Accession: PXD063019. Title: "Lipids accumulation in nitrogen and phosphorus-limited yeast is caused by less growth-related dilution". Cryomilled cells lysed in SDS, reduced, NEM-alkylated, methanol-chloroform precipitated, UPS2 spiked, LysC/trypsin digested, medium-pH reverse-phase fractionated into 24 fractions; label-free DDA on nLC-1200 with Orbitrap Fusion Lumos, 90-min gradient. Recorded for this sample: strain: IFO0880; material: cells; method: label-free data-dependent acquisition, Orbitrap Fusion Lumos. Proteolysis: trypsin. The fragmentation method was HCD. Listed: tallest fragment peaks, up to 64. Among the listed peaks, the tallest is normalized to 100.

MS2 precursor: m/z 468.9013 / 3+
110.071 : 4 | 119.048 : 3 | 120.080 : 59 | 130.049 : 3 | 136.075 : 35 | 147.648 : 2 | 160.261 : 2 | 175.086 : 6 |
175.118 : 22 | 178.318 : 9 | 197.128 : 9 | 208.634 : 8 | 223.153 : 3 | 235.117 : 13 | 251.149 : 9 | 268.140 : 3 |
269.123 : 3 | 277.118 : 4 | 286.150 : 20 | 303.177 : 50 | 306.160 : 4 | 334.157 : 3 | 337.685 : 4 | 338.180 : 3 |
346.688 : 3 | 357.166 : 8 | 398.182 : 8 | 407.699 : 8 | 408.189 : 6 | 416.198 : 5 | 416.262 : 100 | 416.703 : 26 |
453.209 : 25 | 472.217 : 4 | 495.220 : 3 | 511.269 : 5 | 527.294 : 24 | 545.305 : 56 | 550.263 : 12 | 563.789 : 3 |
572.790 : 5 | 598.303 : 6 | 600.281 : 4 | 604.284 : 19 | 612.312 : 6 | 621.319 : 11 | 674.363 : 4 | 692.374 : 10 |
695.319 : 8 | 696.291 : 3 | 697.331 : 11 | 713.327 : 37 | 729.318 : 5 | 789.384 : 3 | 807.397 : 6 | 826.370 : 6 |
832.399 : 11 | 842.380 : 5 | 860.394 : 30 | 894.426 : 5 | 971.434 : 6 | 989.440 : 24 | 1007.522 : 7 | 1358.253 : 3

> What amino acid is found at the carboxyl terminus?
It is arginine (R).

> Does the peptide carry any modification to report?
No reportable modification.

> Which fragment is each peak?
175.118 -> y1, 303.177 -> y2, 416.262 -> y3, 208.634 -> y3²⁺, 545.305 -> y4, 692.374 -> y5, 346.688 -> y5²⁺, 807.397 -> y6, 894.426 -> y7, 1007.522 -> y8, 572.790 -> y9²⁺, 621.319 -> y10²⁺, 398.182 -> b3, 511.269 -> b4, 598.303 -> b5, 713.327 -> b6, 357.166 -> b6²⁺, 860.394 -> b7, 989.440 -> b8, 495.220 -> b8²⁺, 286.150 -> y2-NH3, 527.294 -> y4-H2O, 674.363 -> y5-H2O, 337.685 -> y5-H2O²⁺, 338.180 -> y5-NH3²⁺, 789.384 -> y6-H2O, 563.789 -> y9-H2O²⁺, 612.312 -> y10-H2O²⁺, 695.319 -> b6-H2O, 842.380 -> b7-H2O, 971.434 -> b8-H2O, 832.399 -> a7, 223.153 -> internal HL-CO, 235.117 -> internal PH, 251.149 -> internal HL, 277.118 -> internal FE, 453.209 -> internal HLSD, 550.263 -> internal PHLSD, 697.331 -> internal PHLSDF, 110.071 -> imm(H), 120.080 -> imm(F), 136.075 -> imm(Y)

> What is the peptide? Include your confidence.
- YPHLSDFEIQR: 99%